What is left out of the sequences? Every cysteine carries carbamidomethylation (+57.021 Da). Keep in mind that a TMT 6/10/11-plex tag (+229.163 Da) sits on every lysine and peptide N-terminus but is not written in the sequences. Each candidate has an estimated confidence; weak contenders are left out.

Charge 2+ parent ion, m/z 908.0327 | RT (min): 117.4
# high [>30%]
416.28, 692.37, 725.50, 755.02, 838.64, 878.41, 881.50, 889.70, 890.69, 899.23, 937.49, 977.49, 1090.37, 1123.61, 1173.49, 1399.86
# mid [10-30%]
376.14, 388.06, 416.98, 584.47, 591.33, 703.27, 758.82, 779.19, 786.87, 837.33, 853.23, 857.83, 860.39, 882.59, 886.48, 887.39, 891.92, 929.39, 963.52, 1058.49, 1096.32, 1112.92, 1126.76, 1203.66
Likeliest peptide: GEPVLLVGETGTGK
Posterior probability: 99%
Elemental formula: C75[13C]8H141N17[15N]2O25
Matched intensity: 55%
Cleavages seen: 8 of 13
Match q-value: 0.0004
Precursor neutral mass: 1814.051 Da
Residues the ladder does not order: G1-E2, P3-V4, G8-E9, G11-G13
Fragment assignments: 376.14 -> y1; 388.06 -> a2; 416.28 -> b2; 584.47 -> a4; 591.33 -> y4; 692.37 -> y5; 725.50 -> b5; 838.64 -> b6; 860.39 -> y7-H2O; 878.41 -> y7; 899.23 -> parent-H2O^2; 937.49 -> b7; 977.49 -> y8; 1090.37 -> y9; 1123.61 -> b9; 1203.66 -> y10; 1399.86 -> y12

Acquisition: Derived from Homo sapiens. Digestion protease: trypsin. Instrument used: Orbitrap Fusion. Fragmentation used: CID. Low-resolution MS/MS; allow 0.5 m/z on fragment masses.